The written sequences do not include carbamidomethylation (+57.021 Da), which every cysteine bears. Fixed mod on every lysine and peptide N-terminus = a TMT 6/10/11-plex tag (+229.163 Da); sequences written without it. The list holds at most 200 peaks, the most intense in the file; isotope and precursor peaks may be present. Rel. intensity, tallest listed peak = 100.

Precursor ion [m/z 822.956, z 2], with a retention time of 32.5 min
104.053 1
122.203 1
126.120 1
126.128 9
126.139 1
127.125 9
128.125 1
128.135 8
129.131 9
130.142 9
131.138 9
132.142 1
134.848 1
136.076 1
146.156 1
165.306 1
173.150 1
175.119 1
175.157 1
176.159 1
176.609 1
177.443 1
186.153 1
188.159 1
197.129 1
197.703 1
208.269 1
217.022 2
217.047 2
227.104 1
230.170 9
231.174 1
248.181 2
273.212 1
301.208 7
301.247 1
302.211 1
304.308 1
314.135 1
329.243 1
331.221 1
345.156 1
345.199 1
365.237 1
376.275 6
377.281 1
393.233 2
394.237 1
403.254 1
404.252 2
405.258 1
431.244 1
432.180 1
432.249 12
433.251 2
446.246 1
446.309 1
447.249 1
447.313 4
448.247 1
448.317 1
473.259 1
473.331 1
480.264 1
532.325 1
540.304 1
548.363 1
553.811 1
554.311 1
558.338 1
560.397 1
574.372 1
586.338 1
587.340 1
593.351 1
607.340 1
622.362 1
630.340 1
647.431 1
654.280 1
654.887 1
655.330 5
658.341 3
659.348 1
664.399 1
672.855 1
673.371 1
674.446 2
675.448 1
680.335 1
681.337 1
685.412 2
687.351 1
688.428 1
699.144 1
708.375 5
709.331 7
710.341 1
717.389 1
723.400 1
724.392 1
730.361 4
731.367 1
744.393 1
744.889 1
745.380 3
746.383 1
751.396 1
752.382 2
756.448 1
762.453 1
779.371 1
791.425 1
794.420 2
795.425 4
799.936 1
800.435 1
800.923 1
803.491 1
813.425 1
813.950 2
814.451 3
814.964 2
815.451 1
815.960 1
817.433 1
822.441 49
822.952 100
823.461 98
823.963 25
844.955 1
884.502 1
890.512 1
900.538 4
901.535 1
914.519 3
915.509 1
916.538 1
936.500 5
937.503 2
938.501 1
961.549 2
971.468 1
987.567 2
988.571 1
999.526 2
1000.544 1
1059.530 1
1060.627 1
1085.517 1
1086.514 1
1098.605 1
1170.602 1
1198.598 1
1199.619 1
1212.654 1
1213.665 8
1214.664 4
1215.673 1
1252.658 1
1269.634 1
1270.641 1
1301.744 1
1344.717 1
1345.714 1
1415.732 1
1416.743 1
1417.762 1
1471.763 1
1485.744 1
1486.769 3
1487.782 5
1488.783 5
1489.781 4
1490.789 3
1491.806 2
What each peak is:
376.275	y1 +K
447.313	y2 +A
560.397	y3 +I
674.446	y4 +N
803.491	y5 +E
900.538	y6 +P
987.567	y7 +S
1213.665	y9 +PE
607.340	y9^2+
1344.717	y10 +M
672.855	y10^2+
301.208	b1 +A
432.249	b2 +M
658.341	b4 +PE
745.380	b5 +S
971.468	b7 +PE
1085.517	b8 +N
1198.598	b9 +I
1269.634	b10 +A
1098.605	y8-18
273.212	a1
404.252	a2
1170.602	a9
813.950	precursor-18^2+
814.451	precursor-17^2+
822.952	precursor^2+
227.104	int PE
314.135	int PES
104.053	immonium M
230.170	tag ion
126.120	reporter
126.128	reporter
127.125	reporter
128.125	reporter
128.135	reporter
129.131	reporter
130.142	reporter
131.138	reporter
132.142	reporter M+1
231.174	tag ion M+1
302.211	b1 M+1
377.281	y1 M+1
405.258	a2 M+1
433.251	b2 M+1
448.317	y2 M+1
659.348	b4 M+1
675.448	y4 M+1
746.383	b5 M+1
823.461	precursor^2+ M+1
823.963	precursor^2+ M+2
901.535	y6 M+1
988.571	y7 M+1
1086.514	b8 M+1
1214.664	y9 M+1
1215.673	y9 M+2
1270.641	b10 M+1
1345.714	y10 M+1
Peptide: AMPESPENIAK
Est. probability: 99%
Monoisotopic mass: 1643.8958 Da
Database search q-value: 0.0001
Source protein: Vacuolar protein sorting 13 homolog C (Vps13c, A0A8I5ZMR7)
Position in protein: 2039-2049
Organism: Rattus norvegicus

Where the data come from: Biological source: Rattus norvegicus. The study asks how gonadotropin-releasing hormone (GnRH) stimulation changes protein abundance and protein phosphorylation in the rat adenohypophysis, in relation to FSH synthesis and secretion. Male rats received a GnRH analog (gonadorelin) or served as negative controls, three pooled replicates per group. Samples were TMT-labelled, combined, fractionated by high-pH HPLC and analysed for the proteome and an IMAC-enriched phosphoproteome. Conditions of this sample: material: adenohypophysis; multiplexed conditions: negative control and GnRH (gonadorelin) treated. The protease here was trypsin. Recorded with HCD fragmentation (instrument: Q Exactive HF).